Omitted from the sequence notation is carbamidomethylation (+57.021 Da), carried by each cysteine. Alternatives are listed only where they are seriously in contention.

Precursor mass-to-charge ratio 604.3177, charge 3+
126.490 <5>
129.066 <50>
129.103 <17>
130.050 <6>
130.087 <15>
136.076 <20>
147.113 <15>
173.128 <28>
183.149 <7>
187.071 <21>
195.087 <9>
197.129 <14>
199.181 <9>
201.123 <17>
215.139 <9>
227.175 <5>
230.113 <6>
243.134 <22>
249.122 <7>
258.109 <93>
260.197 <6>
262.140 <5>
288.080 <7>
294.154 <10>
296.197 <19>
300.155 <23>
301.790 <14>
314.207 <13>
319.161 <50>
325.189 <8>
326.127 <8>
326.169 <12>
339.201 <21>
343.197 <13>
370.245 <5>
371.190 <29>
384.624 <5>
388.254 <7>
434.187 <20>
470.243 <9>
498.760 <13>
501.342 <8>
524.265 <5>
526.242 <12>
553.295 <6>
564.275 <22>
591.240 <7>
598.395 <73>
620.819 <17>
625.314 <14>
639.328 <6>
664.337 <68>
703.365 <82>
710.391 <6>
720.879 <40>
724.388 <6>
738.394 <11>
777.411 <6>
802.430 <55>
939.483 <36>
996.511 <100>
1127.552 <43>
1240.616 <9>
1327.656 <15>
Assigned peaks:
129.066 b2
129.103 y1-H2O
130.087 y1-NH3
147.113 y1
173.128 int. LS-CO
187.071 int. GE
195.087 int. GH
199.181 int. LL-CO
201.123 int. LS
215.139 int. EL-CO
227.175 int. LL
230.113 a3
243.134 int. EL
258.109 b3
262.140 y2
288.080 int. DGD
294.154 int. GHV
296.197 int. LLS-H2O
300.155 int. GEL
314.207 int. LLS
319.161 y3
326.127 int. MGH
343.197 a4
371.190 b4
434.187 y4
470.243 y9++
498.760 y10++
553.295 b6-H2O
564.275 y11++
620.819 y12++
664.337 y13++
703.365 y7
720.879 y14++
777.411 y15++
802.430 y8
939.483 y9
996.511 y10
1127.552 y11
1240.616 y12
1327.656 y13
Proposed sequence: AGELLSLMGHVVGLDGDK
How sure: near certain, 99%
PTMs: none; Molecular formula: C78H131N21O26S; Calculated mass: 1809.9295 Da; Mass error: +1.0 ppm; Share of listed intensity explained: 78%; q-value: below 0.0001

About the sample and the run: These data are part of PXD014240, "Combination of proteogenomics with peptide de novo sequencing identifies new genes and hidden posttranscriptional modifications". This sample is of Sordaria macrospora origin. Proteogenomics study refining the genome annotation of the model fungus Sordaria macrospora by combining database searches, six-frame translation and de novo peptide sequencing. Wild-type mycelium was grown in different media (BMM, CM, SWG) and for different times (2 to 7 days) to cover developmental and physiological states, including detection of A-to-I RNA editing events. Conditions of this sample: strain: R19027 (wild type); genotype: wild type; genome: PRJNA391581; material: mycelium; time: 7 days; medium: BMM liquid medium; method: trypsin digestion, pH 8. Cleaved with trypsin.